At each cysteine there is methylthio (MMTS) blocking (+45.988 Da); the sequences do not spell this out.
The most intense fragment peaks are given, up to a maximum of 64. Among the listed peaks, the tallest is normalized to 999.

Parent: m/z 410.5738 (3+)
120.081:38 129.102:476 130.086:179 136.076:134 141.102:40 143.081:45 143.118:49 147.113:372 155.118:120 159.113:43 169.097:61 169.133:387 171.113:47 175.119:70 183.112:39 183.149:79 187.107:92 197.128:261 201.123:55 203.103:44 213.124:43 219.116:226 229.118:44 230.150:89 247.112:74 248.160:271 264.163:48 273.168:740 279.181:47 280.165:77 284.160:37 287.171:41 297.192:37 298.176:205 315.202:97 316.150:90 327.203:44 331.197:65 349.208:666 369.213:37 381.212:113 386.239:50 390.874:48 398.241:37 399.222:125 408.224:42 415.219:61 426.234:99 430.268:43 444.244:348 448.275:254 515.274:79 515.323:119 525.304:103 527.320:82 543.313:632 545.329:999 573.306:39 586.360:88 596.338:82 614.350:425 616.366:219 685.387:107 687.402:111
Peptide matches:
* KSVEVAAPVTTK, almost certain, 99%
Error: -2.5 ppm
Explained intensity: 83%
Observed mass: 1228.700 Da
Order not fixed by the main ion series: K1-V3
Fragment matches: 147.113 y1; 248.160 y2; 349.208 y3; 448.275 y4; 545.329 y5; 273.168 y5^2+; 616.366 y6; 687.402 y7; 315.202 b3; 444.244 b4; 543.313 b5; 614.350 b6; 685.387 b7; 129.102 y1-H2O; 130.086 y1-NH3; 230.150 y2-H2O; 331.197 y3-H2O; 430.268 y4-H2O; 527.320 y5-H2O; 264.163 y5-H2O^2+; 297.192 b3-H2O; 298.176 b3-NH3; 426.234 b4-H2O; 525.304 b5-H2O; 596.338 b6-H2O; 141.102 int(AP-CO); 143.081 int(AA); 143.118 int(VA-CO); 159.113 int(SV-CO); 169.097 int(AP); 169.133 int(PV-CO); 171.113 int(VA); 183.112 int(VT-H2O); 187.107 int(SV); 197.128 int(PV); 201.123 int(VT); 203.103 int(TT); 229.118 int(VE); 316.150 int(SVE); 369.213 int(APVT); 399.222 int(VEVA); 415.219 int(SVEV)

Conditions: The origin of the sample is Marchantia polymorpha. The enzyme used for digestion was trypsin. The spectra come from Orbitrap Exploris 480, and fragmentation was by HCD.